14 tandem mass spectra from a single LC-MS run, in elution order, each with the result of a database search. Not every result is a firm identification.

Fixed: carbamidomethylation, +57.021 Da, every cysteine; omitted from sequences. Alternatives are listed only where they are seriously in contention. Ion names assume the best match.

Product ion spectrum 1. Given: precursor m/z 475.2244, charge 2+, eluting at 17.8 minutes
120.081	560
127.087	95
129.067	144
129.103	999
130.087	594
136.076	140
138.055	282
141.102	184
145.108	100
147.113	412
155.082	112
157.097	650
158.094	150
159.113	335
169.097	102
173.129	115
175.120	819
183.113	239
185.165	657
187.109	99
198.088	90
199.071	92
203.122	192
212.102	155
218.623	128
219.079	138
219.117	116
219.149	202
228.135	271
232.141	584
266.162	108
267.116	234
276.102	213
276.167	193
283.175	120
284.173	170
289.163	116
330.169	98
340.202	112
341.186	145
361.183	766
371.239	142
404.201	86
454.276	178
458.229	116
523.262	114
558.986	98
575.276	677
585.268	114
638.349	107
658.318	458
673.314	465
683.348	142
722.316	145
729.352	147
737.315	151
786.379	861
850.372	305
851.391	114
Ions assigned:
y1: 175.120
y2: 232.141
y3: 361.183
y5: 575.276
y6: 722.316
y8: 850.372
b2: 157.097
b3: 228.135
y1-NH3: 158.094
y6-CH4SO: 658.318
y7-CH4SO: 729.352
y8-CH4SO: 786.379
a2: 129.103
int(GAM[Oxidation]): 276.102
Top hit: VGAM[Oxidation]VDEGR
Confidence: 0.99
Formula: C37H64N12O15S
Precursor mass error: +0.8 ppm
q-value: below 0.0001
Organism: Proteus mirabilis

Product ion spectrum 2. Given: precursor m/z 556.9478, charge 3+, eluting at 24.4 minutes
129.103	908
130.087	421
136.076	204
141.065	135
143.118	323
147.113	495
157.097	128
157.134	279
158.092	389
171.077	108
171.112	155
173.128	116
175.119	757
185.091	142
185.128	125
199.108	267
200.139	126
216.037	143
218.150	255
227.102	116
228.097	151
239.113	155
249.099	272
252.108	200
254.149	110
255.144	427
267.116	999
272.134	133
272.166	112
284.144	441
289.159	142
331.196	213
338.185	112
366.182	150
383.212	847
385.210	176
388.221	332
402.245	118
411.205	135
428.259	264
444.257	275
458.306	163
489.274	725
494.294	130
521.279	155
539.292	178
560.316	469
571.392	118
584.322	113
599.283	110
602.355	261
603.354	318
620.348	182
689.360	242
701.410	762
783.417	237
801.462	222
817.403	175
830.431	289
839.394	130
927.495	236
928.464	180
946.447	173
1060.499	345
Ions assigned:
y1: 175.119
y2: 289.159
y3: 402.245
y4: 489.274
y5: 560.316
y6: 689.360
y7: 817.403
y8: 946.447
y9: 1060.499
y10^2+: 599.283
b2: 157.097
y1-NH3: 158.092
y2-NH3: 272.134
y8-H2O: 928.464
a2: 129.103
Top hit: VGITTHNEQEASLNR
Confidence: 0.99
Formula: C68H113N23O26
Precursor mass error: -0.7 ppm
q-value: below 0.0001
Organism: Proteus mirabilis
Looks chimeric with: ALQHAVYIAK [z=2] - y1 147.113, b2 185.128, y2 218.150, y4 494.294, b5 521.279, b6 620.348, b7 783.417, y7 801.462

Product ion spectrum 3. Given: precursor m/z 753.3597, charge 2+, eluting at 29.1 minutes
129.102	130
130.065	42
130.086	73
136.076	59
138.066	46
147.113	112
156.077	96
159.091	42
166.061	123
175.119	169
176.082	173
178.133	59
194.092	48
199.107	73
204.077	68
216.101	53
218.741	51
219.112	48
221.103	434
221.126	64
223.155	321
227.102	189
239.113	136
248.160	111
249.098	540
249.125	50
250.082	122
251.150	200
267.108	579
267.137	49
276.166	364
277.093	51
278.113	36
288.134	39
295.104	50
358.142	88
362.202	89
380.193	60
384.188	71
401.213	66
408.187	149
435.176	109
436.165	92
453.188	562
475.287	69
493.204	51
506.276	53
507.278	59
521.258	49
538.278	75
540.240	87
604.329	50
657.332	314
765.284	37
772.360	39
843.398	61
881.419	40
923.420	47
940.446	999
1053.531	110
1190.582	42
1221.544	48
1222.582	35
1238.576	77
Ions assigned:
y1: 175.119
y3: 401.213
y5: 657.332
y6: 772.360
y7: 843.398
y8: 940.446
y9: 1053.531
y10: 1190.582
b3: 453.188
y3-NH3: 384.188
y8-NH3: 923.420
b3-H2O: 435.176
a2: 288.134
int(EHL): 380.193
int(PADQQ): 540.240
imm(W): 159.091
Top hit: WEHLPADQQPER
Confidence: 0.99
Formula: C66H96N20O21
Precursor mass error: -0.7 ppm
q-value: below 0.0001
Organism: Proteus mirabilis
Looks chimeric with: EHPEMYNELNTK [z=2] - y1 147.113, y2 248.160, b2 267.108, y3 362.202, y4 475.287, b4 493.204, y5 604.329, y10 1238.576

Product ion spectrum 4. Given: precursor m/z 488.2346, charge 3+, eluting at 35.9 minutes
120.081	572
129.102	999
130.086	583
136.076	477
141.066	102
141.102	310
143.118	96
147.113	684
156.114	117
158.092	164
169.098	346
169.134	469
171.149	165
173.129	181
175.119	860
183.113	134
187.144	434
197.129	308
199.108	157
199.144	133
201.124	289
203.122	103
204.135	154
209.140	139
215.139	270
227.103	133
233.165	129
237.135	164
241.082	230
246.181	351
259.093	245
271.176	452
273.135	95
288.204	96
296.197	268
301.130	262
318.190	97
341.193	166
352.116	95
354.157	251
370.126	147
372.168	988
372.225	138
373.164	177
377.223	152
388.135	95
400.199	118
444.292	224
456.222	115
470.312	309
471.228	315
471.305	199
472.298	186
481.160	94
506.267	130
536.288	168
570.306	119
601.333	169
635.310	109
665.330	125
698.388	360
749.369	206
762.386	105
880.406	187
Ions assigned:
y1: 147.113
y2: 246.181
y3: 377.223
y4: 506.267
y5: 635.310
b3: 372.168
b5: 570.306
y1-H2O: 129.102
y1-NH3: 130.086
b3-H2O: 354.157
int(EEE-H2O): 370.126
int(EEE): 388.135
int(YHV): 400.199
imm(Y): 136.076
Top hit: AYHVVEEEEMVK
Confidence: 0.99
Formula: C64H99N15O22S
Precursor mass error: +0.7 ppm
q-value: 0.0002
Organism: Proteus mirabilis

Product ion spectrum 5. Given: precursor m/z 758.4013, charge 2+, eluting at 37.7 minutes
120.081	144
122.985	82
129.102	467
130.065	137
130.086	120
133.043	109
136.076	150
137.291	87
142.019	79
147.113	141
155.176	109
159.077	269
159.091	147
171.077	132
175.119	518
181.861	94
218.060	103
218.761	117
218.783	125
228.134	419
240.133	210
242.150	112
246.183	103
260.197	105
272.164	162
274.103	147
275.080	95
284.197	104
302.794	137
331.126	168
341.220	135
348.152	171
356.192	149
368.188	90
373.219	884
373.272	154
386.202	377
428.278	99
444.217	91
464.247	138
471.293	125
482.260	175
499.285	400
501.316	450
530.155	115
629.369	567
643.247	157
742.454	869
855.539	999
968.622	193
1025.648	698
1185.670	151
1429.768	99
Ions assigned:
y1: 175.119
y3: 373.219
y4: 501.316
y5: 629.369
y6: 742.454
y7: 855.539
y7^2+: 428.278
y8: 968.622
y9: 1025.648
y10: 1185.670
b2: 159.077
b3: 274.103
b4: 331.126
y3-NH3: 356.192
b7-H2O: 643.247
int(GC): 218.060
int(LQ): 242.150
int(GCG): 275.080
int(GLL): 284.197
imm(C(cam)): 133.043
Top hit: TGDGCGLLLQKPTR
Confidence: 0.99
Formula: C63H110N20O21S
Precursor mass error: +0.4 ppm
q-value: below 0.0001
Organism: Proteus mirabilis

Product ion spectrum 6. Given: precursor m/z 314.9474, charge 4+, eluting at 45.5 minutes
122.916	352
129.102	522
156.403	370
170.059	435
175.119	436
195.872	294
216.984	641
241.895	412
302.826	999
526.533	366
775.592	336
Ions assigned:
y1: 175.119
b2^2+: 129.102
Top hit: KKAGLSLAEIAR
Confidence: 0.60

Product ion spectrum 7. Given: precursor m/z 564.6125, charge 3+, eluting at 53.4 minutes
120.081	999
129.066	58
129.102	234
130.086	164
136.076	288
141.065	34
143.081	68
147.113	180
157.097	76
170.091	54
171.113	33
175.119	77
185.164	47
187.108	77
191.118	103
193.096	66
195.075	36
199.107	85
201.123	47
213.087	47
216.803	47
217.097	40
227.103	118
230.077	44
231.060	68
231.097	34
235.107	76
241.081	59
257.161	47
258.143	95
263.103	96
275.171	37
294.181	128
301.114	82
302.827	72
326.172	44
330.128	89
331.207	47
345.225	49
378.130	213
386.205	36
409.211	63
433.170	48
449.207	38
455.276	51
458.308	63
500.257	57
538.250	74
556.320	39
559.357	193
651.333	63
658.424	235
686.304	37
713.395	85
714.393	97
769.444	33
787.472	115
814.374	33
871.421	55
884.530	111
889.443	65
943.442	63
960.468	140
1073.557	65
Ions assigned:
y1: 147.113
y2: 275.171
y7: 889.443
y8: 960.468
y9: 1073.557
b2: 143.081
y1-H2O: 129.102
y1-NH3: 130.086
y2-H2O: 257.161
y2-NH3: 258.143
y3-H2O: 386.205
y7-H2O: 871.421
y8-NH3: 943.442
int(DDV): 330.128
int(FDD): 378.130
imm(F): 120.081
Top hit: AAFDDVIAAREEEQK
Confidence: 0.90
Formula: C72H114N20O27
Precursor mass error: -0.3 ppm
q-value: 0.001
Organism: Proteus mirabilis
Looks chimeric with: ASSPEVTILGR [z=2] - y1 175.119, y3 345.225, y4 458.308, y5 559.357, y6 658.424

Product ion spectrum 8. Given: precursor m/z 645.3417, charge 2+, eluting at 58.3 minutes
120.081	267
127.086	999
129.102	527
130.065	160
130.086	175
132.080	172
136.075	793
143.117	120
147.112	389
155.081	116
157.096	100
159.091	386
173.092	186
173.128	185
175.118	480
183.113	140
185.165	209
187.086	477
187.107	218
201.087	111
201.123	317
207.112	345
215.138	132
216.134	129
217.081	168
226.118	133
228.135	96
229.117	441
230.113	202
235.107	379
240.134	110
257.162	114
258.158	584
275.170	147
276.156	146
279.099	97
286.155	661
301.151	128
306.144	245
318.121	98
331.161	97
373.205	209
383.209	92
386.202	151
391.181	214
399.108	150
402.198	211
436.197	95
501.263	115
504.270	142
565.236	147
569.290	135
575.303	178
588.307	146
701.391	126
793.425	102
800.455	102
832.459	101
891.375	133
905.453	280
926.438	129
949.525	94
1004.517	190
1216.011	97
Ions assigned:
y1: 147.112
y2: 276.156
y3: 391.181
y4: 504.270
y5: 575.303
y8: 905.453
y9: 1004.517
b2: 286.155
y1-H2O: 129.102
y1-NH3: 130.086
a2: 258.158
int(TQA): 301.151
int(TTQ): 331.161
int(TTQA): 402.198
imm(W): 159.091
Top hit: VWVTTQAIDEK
Confidence: 0.99
Formula: C58H92N14O19
Precursor mass error: +2.0 ppm
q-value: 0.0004
Organism: Proteus mirabilis
Looks chimeric with: AYAALVLANQQK [z=2] - b2 235.107, y2 275.170, b3 306.144, y5 588.307, y6 701.391, y7 800.455

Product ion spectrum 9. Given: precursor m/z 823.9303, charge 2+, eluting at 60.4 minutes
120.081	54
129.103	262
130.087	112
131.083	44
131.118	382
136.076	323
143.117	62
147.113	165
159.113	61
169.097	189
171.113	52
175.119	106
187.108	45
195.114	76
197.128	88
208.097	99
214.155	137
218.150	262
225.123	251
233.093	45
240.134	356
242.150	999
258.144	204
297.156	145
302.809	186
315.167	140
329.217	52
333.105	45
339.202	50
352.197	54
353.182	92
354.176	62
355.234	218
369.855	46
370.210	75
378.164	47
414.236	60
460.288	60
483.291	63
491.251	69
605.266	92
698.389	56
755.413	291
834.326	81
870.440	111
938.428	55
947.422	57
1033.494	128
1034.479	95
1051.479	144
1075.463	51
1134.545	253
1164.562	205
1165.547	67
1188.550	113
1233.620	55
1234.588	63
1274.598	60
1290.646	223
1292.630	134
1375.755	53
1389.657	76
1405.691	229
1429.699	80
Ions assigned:
y1: 147.113
y2: 218.150
y9: 1051.479
y10: 1164.562
y11: 1292.630
y12: 1405.691
b2: 242.150
b3: 355.234
b4: 483.291
b12: 1429.699
y1-H2O: 129.103
y1-NH3: 130.087
y3-H2O: 315.167
y11-H2O: 1274.598
b2-NH3: 225.123
a2: 214.155
int(QLQ): 370.210
imm(F): 120.081
Top hit: IQLQINDGREFDAK
Confidence: 0.90
Formula: C71H115N21O24
Precursor mass error: +2.2 ppm
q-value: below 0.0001
Organism: Proteus mirabilis

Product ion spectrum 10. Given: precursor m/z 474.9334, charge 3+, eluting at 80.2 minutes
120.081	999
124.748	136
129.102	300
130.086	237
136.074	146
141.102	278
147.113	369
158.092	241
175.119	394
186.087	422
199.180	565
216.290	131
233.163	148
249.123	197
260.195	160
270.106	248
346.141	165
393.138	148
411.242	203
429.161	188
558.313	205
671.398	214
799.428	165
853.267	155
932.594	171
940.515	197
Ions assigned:
y1: 175.119
y3: 411.242
y4: 558.313
y5: 671.398
y1-NH3: 158.092
a2: 199.180
int(NA): 186.087
int(PGD): 270.106
imm(F): 120.081
Top hit: LINAAPGDLFVHR
Confidence: 0.90
Formula: C65H103N19O17
Precursor mass error: +0.3 ppm
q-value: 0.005
Organism: Proteus mirabilis

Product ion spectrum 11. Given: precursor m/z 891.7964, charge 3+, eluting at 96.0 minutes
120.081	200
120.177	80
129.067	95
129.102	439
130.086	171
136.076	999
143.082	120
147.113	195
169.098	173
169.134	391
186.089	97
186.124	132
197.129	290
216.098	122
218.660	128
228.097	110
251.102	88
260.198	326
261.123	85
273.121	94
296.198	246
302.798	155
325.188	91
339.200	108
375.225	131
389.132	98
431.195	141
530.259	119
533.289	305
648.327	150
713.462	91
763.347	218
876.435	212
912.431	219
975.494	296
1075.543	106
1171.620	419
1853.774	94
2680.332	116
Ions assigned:
y1: 147.113
y2: 260.198
y3: 375.225
y5: 533.289
y6: 648.327
y7: 763.347
y8: 876.435
y9: 975.494
y11: 1171.620
b2: 143.082
y1-H2O: 129.102
y1-NH3: 130.086
int(GA): 129.067
int(PA): 169.098
int(PV-CO): 169.134
int(GAG): 186.089
int(GK): 186.124
int(PV): 197.129
int(NT): 216.098
int(YS): 251.102
int(GNT): 273.121
int(PVV): 296.198
int(DDSA): 389.132
imm(Y): 136.076
Top hit: AAYSSGKPAIGVGAGNTPVVIDDSADIK
Confidence: 0.90
Formula: C116H189N31O41
Precursor mass error: +0.6 ppm
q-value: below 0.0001
Organism: Proteus mirabilis

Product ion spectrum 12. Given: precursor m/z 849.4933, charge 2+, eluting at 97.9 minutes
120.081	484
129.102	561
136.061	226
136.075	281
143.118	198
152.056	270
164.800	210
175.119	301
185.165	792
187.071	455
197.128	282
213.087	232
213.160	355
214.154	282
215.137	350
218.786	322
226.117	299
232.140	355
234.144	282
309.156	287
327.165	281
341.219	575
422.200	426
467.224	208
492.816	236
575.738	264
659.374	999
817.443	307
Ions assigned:
y2: 234.144
y6: 659.374
y8: 817.443
b2: 213.160
b3: 341.219
y1-H2O: 129.102
a2: 185.165
int(TPQ-H2O): 309.156
int(TPQ): 327.165
Top hit: LVQLGGTVLGTPQTVSK
Confidence: 0.90
Formula: C75H132N20O24
Precursor mass error: -0.2 ppm
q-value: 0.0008
Organism: Proteus mirabilis

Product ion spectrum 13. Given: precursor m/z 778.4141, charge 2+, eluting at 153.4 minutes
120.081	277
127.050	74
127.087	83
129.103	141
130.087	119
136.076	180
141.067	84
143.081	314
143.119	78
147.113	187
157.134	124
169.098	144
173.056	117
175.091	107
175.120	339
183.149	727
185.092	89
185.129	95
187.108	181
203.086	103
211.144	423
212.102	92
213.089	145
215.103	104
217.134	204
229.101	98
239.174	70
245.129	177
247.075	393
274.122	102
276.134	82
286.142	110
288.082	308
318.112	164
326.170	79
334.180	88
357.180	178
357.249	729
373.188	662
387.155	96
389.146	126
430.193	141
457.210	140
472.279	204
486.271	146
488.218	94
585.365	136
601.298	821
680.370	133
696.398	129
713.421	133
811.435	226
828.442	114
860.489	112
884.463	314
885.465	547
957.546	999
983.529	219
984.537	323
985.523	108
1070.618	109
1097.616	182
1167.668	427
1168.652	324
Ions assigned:
y1: 147.113
y3: 357.249
y4: 472.279
y5: 585.365
y6: 713.421
y7: 860.489
y8: 957.546
y9: 1070.618
y10: 1167.668
b2: 143.081
b3: 274.122
b4: 389.146
y1-H2O: 129.103
y1-NH3: 130.087
y6-NH3: 696.398
int(AMD): 318.112
int(DPL): 326.170
int(QLD): 357.180
int(PFQ): 373.188
int(MDPL): 457.210
int(LPFQ): 486.271
int(PFQLD): 601.298
imm(F): 120.081
Top hit: AAMDPLPFQLDPIK
Confidence: 0.99
Formula: C72H114N16O20S
Precursor mass error: +1.3 ppm
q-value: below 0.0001
Organism: Proteus mirabilis
Looks chimeric with: GDDVALVGFGTFTVR [z=2] - b2 173.056, y1 175.120, b3 288.082, y6 680.370, y8 884.463, y9 983.529

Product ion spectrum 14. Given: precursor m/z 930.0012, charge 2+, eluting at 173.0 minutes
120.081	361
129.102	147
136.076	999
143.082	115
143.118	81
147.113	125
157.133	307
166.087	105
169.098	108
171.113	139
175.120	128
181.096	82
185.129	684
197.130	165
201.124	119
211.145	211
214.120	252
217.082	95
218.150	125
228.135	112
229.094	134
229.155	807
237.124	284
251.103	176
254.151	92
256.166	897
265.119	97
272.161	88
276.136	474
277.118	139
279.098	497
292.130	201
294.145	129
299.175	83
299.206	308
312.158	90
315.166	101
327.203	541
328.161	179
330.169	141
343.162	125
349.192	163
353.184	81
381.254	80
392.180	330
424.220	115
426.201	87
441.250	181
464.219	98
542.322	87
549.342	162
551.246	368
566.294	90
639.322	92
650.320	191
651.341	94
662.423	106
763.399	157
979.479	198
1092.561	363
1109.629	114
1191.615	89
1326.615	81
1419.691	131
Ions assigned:
y1: 147.113
y2: 218.150
y3: 349.192
y4: 464.219
y5: 551.246
y6: 650.320
y7: 763.399
y9: 979.479
y10: 1092.561
y11: 1191.615
b2: 185.129
b3: 256.166
b4: 327.203
y1-H2O: 129.102
y2-NH3: 201.124
b7-NH3: 651.341
a2: 157.133
a4: 299.206
int(AAA): 214.120
int(LSE-H2O): 312.158
int(NNV): 328.161
int(LSE): 330.169
Top hit: IAAAINNVLSELVSDMAK
Confidence: 0.98
Formula: C80H139N21O27S
Precursor mass error: +0.5 ppm
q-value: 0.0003
Organism: Proteus mirabilis

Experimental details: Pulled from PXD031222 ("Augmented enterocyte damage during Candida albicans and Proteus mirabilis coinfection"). Organisms in this study: Candida albicans and Proteus mirabilis HI4320. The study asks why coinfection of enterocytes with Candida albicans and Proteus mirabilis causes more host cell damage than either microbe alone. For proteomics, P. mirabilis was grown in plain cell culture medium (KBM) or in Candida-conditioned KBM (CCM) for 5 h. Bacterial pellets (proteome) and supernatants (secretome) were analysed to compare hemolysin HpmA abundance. The sample: strain: HI4320; medium: KBM cell culture medium; treatment: none (unconditioned medium); time: 5 h. Peptides were generated by digestion with trypsin. Acquisition was done on Q Exactive HF.